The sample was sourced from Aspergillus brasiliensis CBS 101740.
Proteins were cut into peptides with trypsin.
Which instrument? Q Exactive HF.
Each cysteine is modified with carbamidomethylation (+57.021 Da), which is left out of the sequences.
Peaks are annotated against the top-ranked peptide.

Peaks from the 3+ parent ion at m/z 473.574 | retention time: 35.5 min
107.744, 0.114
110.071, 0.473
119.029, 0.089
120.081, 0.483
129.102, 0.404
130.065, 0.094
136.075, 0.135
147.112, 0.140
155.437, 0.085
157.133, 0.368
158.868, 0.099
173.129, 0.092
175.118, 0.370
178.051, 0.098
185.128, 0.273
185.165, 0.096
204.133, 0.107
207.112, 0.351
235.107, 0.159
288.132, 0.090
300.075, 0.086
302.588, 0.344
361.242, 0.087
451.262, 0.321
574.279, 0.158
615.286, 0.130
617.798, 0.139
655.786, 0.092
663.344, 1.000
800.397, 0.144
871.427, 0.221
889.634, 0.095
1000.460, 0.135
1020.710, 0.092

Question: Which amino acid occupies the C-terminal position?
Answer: Arginine, symbol R.

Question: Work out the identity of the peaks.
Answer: 175.118 (y1 +R), 451.262 (y3 +YI), 663.344 (y5 +PD), 800.397 (y6 +H), 871.427 (y7 +A), 574.279 (y9++ +FE), 617.798 (y10++ +S), 185.128 (b2 +IA), 157.133 (a2), 207.112 (int. SF-CO), 235.107 (int. SF), 110.071 (H immonium), 120.081 (F immonium), 136.075 (Y immonium)

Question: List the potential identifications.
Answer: IASFEAHPDYIR, probability 0.99

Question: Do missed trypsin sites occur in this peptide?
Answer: None present.

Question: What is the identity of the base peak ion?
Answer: The ion y5 accounts for m/z 663.344: the last 5 residues (PDYIR), charge 1+.